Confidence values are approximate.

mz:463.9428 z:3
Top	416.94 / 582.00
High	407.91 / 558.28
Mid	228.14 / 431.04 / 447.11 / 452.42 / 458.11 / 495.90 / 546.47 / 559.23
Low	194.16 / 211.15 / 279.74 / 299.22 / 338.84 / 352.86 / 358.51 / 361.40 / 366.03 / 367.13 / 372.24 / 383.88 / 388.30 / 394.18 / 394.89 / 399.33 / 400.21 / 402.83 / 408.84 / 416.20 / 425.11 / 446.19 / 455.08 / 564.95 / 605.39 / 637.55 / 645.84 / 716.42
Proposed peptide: VQATK[+304.2071]PQASR
Confidence in the match: confident, 99%
Modifications: a TMTpro tag on K5; Calculated monoisotopic mass: 1388.8061 Da; Mass error: +0.4 ppm; Matched intensity: 83%; Bond coverage: 5 of 9; Source protein: pre-rRNA 2'-O-ribose RNA methyltransferase FTSJ3 (FTSJ3, Q8IY81); Organism: Homo sapiens; Precursor neutral mass: 1388.807 Da
Peak identities:
| m/z | ion |
|---|---|
| 558.28 | y5 |
| 279.74 | y5²⁺ |
| 495.90 | y6²⁺ |
| 546.47 | y7²⁺ |
| 582.00 | y8²⁺ |
| 431.04 | y9³⁺ |
| 228.14 | b2 |
| 299.22 | b3 |
| 416.94 | b5²⁺ |
| 211.15 | b2-NH3 |
| 407.91 | b5-H2O²⁺ |
| 458.11 | precursor-H2O³⁺ |
| 559.23 | y5 iso1 |

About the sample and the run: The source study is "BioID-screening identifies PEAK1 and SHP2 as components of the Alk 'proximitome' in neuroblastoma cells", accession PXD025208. Origin (species): Homo sapiens. The sample: strain: neuroblastoma cell line expressing inducible ALK-BirA*; material: cells; extract: streptavidin pull-down of biotinylated proteins. The proteins had been digested by trypsin. The instrument in this experiment was Orbitrap Fusion Lumos; ions were fragmented by CID. Fragment tolerance: 0.5 m/z.